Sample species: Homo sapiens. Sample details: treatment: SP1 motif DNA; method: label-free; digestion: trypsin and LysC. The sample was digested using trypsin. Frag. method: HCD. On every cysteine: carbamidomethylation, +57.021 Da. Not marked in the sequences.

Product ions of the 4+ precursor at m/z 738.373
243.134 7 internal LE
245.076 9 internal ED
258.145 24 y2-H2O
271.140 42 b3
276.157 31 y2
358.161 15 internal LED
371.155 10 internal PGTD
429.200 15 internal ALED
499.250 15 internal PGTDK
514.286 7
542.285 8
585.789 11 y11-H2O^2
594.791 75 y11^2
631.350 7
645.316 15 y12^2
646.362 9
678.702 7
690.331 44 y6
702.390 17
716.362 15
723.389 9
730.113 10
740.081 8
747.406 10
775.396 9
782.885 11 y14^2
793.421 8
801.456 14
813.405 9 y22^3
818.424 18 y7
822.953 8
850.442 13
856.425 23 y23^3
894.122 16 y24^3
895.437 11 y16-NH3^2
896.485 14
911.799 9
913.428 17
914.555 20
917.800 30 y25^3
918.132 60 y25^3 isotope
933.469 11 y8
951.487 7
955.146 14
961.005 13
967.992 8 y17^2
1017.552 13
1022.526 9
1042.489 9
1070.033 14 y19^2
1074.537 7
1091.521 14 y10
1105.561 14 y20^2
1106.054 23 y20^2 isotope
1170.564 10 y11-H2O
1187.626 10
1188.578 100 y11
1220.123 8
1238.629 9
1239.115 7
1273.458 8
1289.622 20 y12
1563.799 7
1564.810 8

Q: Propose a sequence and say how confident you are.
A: AQALEDLAGFKELFQTPGTDKPTTDEK (99%)